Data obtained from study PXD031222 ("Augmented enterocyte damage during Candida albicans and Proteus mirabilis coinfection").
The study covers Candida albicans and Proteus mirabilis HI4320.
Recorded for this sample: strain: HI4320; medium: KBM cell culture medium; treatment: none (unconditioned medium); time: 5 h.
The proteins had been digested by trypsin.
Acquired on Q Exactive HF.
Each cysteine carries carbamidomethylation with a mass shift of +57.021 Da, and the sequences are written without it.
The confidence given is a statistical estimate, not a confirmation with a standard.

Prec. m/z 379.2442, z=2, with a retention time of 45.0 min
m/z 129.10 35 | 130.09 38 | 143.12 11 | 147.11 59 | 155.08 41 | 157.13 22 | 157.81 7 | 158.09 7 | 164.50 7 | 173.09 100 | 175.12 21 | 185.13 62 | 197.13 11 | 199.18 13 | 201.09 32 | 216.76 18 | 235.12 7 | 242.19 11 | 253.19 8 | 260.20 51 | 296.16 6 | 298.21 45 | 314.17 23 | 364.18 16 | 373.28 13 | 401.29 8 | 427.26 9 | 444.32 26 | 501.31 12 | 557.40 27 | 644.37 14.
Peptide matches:
* AELALIK, secure, 98%
Elemental formula: C35H64N8O10
Cleavages seen: 5 of 6
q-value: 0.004
From protein: Phage shock protein A (pspA, B4EWK6)
Position in protein: 75-81
Stretches of unproven order: A1-E2
Assigned peaks: 147.11 = y1; 260.20 = y2; 373.28 = y3; 444.32 = y4; 557.40 = y5; 201.09 = b2; 314.17 = b3; 129.10 = y1-H2O; 130.09 = y1-NH3; 242.19 = y2-H2O; 296.16 = b3-H2O; 173.09 = a2; 157.13 = internal LA-CO; 185.13 = internal LA; 298.21 = internal LAL; 427.26 = internal ELAL